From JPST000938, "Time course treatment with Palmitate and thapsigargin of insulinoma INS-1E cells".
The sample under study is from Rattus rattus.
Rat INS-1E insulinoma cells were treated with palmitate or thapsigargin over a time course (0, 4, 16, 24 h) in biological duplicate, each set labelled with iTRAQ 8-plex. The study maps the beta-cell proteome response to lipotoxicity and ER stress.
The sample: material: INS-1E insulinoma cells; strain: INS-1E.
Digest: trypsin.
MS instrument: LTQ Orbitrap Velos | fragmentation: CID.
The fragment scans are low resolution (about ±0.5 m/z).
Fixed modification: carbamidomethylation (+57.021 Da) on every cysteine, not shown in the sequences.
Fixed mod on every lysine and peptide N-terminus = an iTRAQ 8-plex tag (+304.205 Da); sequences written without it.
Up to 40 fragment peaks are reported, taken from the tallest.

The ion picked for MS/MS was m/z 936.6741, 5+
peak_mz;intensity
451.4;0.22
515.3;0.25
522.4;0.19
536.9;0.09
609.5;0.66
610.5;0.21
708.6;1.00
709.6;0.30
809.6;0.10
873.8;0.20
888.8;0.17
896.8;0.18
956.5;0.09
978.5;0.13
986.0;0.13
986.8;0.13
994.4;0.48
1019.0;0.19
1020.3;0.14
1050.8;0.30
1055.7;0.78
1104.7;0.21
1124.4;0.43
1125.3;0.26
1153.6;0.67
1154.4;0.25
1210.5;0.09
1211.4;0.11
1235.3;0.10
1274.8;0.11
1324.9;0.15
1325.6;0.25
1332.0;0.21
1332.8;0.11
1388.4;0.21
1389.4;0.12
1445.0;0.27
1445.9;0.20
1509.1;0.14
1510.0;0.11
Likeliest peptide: EGPEGANLFIYHLPQEFGDQDLLQM[+15.9949]FM[+15.9949]PFGNVVSAK
Certainty: 90%
Chemical formula: C199[13C]14H320N50[15N]2O62S2 | Error: +0.1 ppm | Explained intensity: 50% | Bond coverage: 15 of 35 | Order not shown by the fragments: E1-L8, F9-L13, P14-Q15, G18-D19, Q20-D21, M25-F29, G30-V32
Fragment assignments:
451.4  y1
522.4  y2
536.9  b8^2
609.5  y3
610.5  y3 M+1
708.6  y4
709.6  y4 M+1
873.8  b13^2
896.8  y13^2
978.5  y7
986.0  b15^2
1050.8  b16^2
1124.4  b17^2
1210.5  b19^2
1332.0  b21^2
1388.4  b22^2
1445.0  b23^2
1509.1  b24^2